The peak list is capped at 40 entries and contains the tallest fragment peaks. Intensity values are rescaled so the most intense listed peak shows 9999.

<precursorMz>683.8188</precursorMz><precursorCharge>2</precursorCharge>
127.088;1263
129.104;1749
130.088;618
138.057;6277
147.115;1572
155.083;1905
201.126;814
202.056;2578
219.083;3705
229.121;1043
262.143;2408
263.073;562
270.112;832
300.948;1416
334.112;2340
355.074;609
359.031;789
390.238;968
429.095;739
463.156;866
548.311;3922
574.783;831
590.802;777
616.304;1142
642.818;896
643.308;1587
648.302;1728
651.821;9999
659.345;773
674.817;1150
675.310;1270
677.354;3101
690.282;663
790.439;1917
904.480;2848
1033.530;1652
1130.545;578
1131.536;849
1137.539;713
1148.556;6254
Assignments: y1 (147.115) | y2 (262.143) | y3 (390.238) | y5 (548.311) | y6 (677.354) | y7 (790.439) | y8 (904.480) | y9 (1033.530) | y10 (1148.556) | y10++ (574.783) | y11++ (648.302) | b2 (219.083) | b3 (334.112) | b4 (463.156) | b6 (690.282) | y1-H2O (129.104) | y1-NH3 (130.088) | y6-H2O (659.345) | y10-H2O (1130.545) | y10-NH3 (1131.536) | y11-CH4SO++ (616.304) | b2-CH4SO (155.083) | b3-CH4SO (270.112) | precursor-CH4SO++ (651.821) | precursor-H2O++ (674.817) | precursor-NH3++ (675.310) | internal-M[Oxidation]D (263.073)
Hits:
1. AM[Oxidation]DENLEGTKDK [secure]
Modified residues: oxidation on M2; Precursor error: +10.8 ppm; Explained intensity: 74%; From protein: Pyruvate kinase (pyk, A0AB35G0F5); Location: 93-104; Observed mass: 1365.623 Da; Order taken from the database: G8-T9

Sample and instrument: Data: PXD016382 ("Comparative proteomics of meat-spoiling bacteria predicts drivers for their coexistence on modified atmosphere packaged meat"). Digestion: trypsin. Spectra from Q Exactive HF-X, fragmentation method HCD.